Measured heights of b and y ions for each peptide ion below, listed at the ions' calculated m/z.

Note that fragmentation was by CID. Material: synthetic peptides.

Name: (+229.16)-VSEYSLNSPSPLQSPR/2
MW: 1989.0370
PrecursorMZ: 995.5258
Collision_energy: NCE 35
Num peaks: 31
329.239 22 b1
359.204 25 y3
416.271 21 b2
487.262 12 y4
545.313 78 b3
600.346 3 y5
641.841 4 y12++
697.399 42 y6
708.377 49 b4
784.431 12 y7
787.894 3 y14++
795.409 61 b5
831.410 4 y15++
881.484 100 y8
908.493 51 b6
968.516 78 y9
1022.536 94 b7
1082.559 66 y10
1109.568 76 b8
1195.643 37 y11
1206.620 6 b9
1282.675 52 y12
1293.652 39 b10
1390.705 4 b11
1445.738 49 y13
1503.789 13 b12
1574.781 12 y14
1631.848 22 b13
1661.813 63 y15
1718.880 7 b14
1815.933 13 b15

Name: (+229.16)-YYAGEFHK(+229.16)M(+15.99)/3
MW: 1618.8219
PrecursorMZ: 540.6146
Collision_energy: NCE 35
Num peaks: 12
330.689 32 y3++
404.223 100 y4++
523.311 44 y2
549.266 24 b7++
556.297 4 b2
614.305 4 y8++
627.334 8 b3
660.370 12 y3
684.355 8 b4
727.895 4 b8++
813.398 96 b5
960.466 40 b6

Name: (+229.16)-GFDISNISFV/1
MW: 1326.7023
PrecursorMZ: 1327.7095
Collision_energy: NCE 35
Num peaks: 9
434.260 4 b2
549.287 54 b3
662.371 22 b4
666.346 1 y6
749.403 12 b5
863.446 100 b6
976.530 96 b7
1063.562 67 b8
1210.631 52 b9

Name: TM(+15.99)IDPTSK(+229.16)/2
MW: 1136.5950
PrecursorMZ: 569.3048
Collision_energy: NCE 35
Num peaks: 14
249.090 30 b2
331.208 2 y4++
362.174 17 b3
376.276 12 y1
445.263 2 y6++
463.308 10 y2
477.201 65 b4
518.781 2 y7++
564.355 3 y3
661.408 100 y4
675.302 7 b6
762.334 5 b7
776.435 36 y5
889.519 39 y6

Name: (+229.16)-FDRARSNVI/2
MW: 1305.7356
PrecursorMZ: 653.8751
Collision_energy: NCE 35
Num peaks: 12
377.239 3 b1
408.246 13 y7++
438.256 18 b5++
465.759 3 y8++
481.772 4 b6++
492.266 72 b2
538.794 30 b7++
588.346 100 y5
659.383 4 y6
719.404 1 b4
815.485 49 y7
930.512 1 y8

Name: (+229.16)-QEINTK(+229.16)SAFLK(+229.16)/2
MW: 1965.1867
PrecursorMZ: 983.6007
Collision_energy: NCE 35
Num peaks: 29
358.229 17 b1
376.276 60 y1
487.271 55 b2
489.360 40 y2
586.856 12 b6++
600.355 28 b3
626.905 5 y7++
630.372 9 b7++
636.428 40 y3
665.890 17 b8++
683.927 19 y8++
707.465 32 y4
714.398 41 b4
739.424 54 b9++
740.469 62 y9++
794.497 77 y5
795.966 63 b10++
804.990 44 y10++
815.446 21 b5
1151.755 25 y6
1172.704 42 b6
1252.803 48 y7
1259.736 30 b7
1330.773 43 b8
1366.846 73 y8
1477.842 56 b9
1479.930 37 y9
1590.926 100 b10
1608.973 62 y10

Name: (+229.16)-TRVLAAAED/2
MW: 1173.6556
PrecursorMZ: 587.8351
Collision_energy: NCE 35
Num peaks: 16
263.087 2 y2
331.218 2 b1
350.239 2 b4++
385.758 3 b5++
405.162 1 y4
421.276 12 b6++
422.730 2 y8++
456.795 24 b7++
476.199 2 y5
487.319 5 b2
521.316 100 b8++
699.471 6 b4
770.509 4 b5
841.546 8 b6
844.452 2 y8
912.583 7 b7

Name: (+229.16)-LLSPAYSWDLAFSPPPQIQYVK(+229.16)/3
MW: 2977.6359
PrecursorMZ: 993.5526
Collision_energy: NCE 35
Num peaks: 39
343.254 4 b1
376.276 8 y1
456.338 4 b2
475.344 3 y2
504.308 1 y6++
543.370 7 b3
552.834 5 y7++
601.361 17 y8++
638.407 5 y3
640.423 1 b4
649.887 100 y9++
693.403 21 y10++
711.460 7 b5
766.466 8 y4
802.456 4 y12++
858.998 4 y13++
874.524 18 b6
879.550 6 y5
916.511 3 y14++
961.556 34 b7
1007.609 1 y6
1053.067 2 y16++
1104.661 6 y7
1134.599 1 y17++
1147.635 4 b8
1170.117 1 y18++
1201.714 21 y8
1218.644 1 y19++
1262.160 1 y20++
1262.662 8 b9
1298.767 73 y9
1318.702 2 y21++
1375.746 6 b10
1385.799 11 y10
1446.783 9 b11
1532.867 2 y11
1593.851 5 b12
1680.883 29 b13
1832.016 1 y14

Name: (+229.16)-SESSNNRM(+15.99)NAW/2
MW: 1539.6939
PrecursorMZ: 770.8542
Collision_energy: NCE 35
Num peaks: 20
276.134 2 y2
317.202 11 b1
446.245 49 b2
502.752 30 b7++
533.277 11 b3
537.213 4 y4
576.269 6 b8++
612.757 6 y10++
620.309 17 b4
633.291 53 b9++
668.809 100 b10++
693.314 9 y5
734.352 23 b5
807.357 6 y6
848.395 15 b6
921.400 6 y7
1004.496 13 b7
1008.432 9 y8
1095.464 30 y9
1224.506 4 y10

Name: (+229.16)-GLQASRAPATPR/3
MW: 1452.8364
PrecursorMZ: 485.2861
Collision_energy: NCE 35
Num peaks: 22
175.119 10 y1
271.158 10 y5++
272.172 10 y2
287.192 4 b1
373.219 5 y3
384.727 4 y7++
400.276 14 b2
421.756 80 b6++
428.243 8 y8++
444.257 14 y4
457.274 41 b7++
463.762 49 y9++
505.801 3 b8++
527.791 18 y10++
528.334 30 b3
541.309 100 y5
584.333 11 y11++
591.843 96 b10++
599.371 24 b4
612.346 54 y6
640.370 27 b11++
686.403 11 b5

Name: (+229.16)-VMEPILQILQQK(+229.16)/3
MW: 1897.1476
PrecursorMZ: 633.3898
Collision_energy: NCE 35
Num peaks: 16
316.700 6 y3++
373.242 8 y4++
376.276 100 y1
429.784 6 y5++
460.279 2 b2
493.813 6 y6++
504.334 76 y2
550.355 4 y7++
589.322 12 b3
745.477 29 y4
799.459 43 b5
858.561 6 y5
912.543 14 b6
1040.601 33 b7
1153.685 12 b8
1266.769 8 b9

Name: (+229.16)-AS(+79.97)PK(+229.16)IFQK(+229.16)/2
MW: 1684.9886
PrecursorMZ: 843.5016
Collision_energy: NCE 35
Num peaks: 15
301.207 4 b1
376.276 14 y1
468.206 11 b2
504.334 7 y2
561.376 2 y5++
609.902 31 y6++
651.403 19 y3
655.867 100 b7++
693.402 4 y7++
764.487 19 y4
922.516 5 b4
1035.600 9 b5
1182.669 5 b6
1218.797 83 y6
1310.727 3 b7